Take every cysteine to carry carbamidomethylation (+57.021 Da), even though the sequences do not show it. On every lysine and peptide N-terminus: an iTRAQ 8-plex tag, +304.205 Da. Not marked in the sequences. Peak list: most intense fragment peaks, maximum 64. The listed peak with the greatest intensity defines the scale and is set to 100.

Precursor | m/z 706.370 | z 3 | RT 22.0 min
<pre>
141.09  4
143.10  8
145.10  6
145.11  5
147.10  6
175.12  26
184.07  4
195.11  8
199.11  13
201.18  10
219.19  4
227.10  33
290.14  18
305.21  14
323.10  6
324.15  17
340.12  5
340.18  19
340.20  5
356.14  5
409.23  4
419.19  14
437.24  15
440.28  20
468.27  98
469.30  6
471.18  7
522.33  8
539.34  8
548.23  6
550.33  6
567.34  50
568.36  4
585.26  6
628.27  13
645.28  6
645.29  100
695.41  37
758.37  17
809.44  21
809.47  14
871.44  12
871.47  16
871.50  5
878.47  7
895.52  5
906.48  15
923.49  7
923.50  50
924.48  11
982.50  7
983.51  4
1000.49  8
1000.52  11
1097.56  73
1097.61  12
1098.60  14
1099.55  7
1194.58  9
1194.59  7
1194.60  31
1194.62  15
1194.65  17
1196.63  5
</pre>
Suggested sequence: YVQNNPPELIPEEDR
Reliability: very strong, 99%
Formula: C86[13C]7H145N24[15N]O31
Share of listed intensity explained: 50%
Source protein: Acetylornithine deacetylase (Ahy_B05g079769, A0A444ZAW8)
Location: 29-43
Organism: Arachis hypogaea
Assigned peaks: 290.14: y2, 324.15: PPE internal, 340.18: PEL internal, 356.14: PEE internal, 419.19: y3, 437.24: PPEL internal, 440.28: a1, 468.27: b1, 539.34: a2, 548.23: y4, 550.33: PPELI internal, 567.34: b2, 628.27: y5-NH3, 645.28: y5, 695.41: b3, 758.37: y6, 809.44: b4, 871.44: y7, 923.49: b5, 982.50: y8-H2O, 1000.49: y8, 1097.56: y9, 1194.60: y10

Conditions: Organism of origin: Arachis hypogaea. Recorded for this sample: run type: fraction series; material: shell; extract: high-pH reversed-phase peptide fraction; itraq channels: mixed treatment conditions. Protein digestion was performed with trypsin. The peptides were measured on TripleTOF 5600.